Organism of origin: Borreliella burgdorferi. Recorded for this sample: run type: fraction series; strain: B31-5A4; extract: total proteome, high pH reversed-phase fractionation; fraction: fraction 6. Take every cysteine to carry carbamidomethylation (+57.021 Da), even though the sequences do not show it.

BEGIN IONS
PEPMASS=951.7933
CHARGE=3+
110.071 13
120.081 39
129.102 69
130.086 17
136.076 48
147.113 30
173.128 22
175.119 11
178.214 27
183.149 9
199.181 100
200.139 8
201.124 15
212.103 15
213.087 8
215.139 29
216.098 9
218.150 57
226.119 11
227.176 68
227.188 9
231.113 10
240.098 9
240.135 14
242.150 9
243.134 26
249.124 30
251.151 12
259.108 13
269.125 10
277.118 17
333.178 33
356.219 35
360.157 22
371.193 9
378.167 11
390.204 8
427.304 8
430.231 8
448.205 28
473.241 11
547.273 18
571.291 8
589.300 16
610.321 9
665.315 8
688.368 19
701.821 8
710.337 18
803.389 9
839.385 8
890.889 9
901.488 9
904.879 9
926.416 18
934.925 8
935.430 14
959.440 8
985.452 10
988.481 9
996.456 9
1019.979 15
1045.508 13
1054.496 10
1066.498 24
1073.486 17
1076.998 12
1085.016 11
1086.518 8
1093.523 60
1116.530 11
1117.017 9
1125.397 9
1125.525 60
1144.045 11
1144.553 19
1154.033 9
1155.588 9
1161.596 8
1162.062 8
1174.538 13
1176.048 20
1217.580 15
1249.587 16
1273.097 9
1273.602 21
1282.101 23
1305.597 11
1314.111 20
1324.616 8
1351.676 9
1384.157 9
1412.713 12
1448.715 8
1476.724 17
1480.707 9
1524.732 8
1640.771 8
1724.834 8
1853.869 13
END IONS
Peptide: IIEFTPNGIIDRYM(+15.99)TFSEYVDDAK [confident, 99%]
Order not shown by the fragments: G8-I9, I10-M14
Explained peaks: 120.08 immonium F, 129.10 y1-H2O, 130.09 y1-NH3, 136.08 immonium Y, 147.11 y1, 199.18 a2, 200.14 y2-H2O, 201.12 y2-NH3, 212.10 int(PN), 215.14 int(IE-CO), 218.15 y2, 227.18 b2, 231.11 int(FT-H2O), 243.13 int(IE), 249.12 int(FT), 259.11 int(EF-H2O), 269.13 int(PNG), 277.12 int(EF), 333.18 y3, 356.22 b3, 360.16 int(EFT-H2O), 378.17 int(EFT), 390.20 int(IEF), 448.21 y4, 547.27 y5, 610.32 int(PNGIID), 710.34 y6, 839.39 y7, 926.42 y8, 934.93 y15++, 935.43 y15++ 13C, 1019.98 y17++, 1073.49 y9, 1077.00 y18++, 1093.52 y19-CH4SO++, 1116.53 y19-H2O++, 1117.02 y19-NH3++, 1125.53 y19++, 1144.05 y20-CH4SO++, 1144.55 y20-CH4SO++ 13C, 1174.54 y10, 1176.05 y20++, 1217.58 y21-CH4SO++, 1249.59 y21++, 1282.10 y22-CH4SO++, 1305.60 y22-NH3++, 1314.11 y22++